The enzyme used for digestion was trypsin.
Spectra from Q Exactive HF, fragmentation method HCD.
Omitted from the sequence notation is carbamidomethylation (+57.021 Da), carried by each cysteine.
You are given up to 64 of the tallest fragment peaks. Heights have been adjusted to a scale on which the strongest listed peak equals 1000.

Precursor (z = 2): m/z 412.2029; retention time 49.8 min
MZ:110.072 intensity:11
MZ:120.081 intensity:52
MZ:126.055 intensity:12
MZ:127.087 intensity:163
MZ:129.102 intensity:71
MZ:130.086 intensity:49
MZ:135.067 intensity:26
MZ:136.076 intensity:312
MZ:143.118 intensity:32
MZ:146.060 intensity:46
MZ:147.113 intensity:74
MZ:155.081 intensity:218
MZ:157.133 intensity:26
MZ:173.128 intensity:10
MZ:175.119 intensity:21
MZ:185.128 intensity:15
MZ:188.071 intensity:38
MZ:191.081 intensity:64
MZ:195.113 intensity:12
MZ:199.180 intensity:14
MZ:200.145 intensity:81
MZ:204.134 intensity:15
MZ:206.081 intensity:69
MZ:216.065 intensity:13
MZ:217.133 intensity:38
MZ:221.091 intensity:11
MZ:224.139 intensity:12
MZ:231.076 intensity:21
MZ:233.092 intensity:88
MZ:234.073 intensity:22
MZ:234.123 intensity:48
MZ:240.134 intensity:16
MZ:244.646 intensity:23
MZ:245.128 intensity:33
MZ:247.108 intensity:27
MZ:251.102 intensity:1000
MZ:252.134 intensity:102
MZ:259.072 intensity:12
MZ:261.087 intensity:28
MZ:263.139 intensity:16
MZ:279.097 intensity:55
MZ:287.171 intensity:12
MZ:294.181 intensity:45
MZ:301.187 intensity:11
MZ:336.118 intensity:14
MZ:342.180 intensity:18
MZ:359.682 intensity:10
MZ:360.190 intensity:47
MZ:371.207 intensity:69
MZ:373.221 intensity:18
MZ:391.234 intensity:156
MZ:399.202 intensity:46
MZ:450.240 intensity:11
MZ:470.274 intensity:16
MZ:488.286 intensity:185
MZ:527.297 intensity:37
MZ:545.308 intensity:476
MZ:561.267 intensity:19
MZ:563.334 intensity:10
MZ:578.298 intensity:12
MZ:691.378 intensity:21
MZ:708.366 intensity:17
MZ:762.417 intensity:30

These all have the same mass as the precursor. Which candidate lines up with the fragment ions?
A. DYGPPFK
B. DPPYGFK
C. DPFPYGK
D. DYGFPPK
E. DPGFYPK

A, namely DYGPPFK.

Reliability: 99%
Annotated peaks: 147.113 is y_1+ | 294.181 is y_2+ | 391.234 is y_3+ | 488.286 is y_4+ | 244.646 is y_4++ | 545.308 is y_5+ | 708.366 is y_6+ | 279.097 is b_2+ | 336.118 is b_3+ | 129.102 is y_1-H2O+ | 130.086 is y_1-NH3+ | 373.221 is y_3-H2O+ | 470.274 is y_4-H2O+ | 261.087 is b_2-H2O+ | 251.102 is a_2+ | 127.087 is internal GP-CO | 155.081 is internal GP | 195.113 is internal PP | 217.133 is internal PF-CO | 221.091 is internal YG | 245.128 is internal PF | 252.134 is internal GPP | 342.180 is internal PPF | 399.202 is internal GPPF | 120.081 is Imm-F | 136.076 is Imm-Y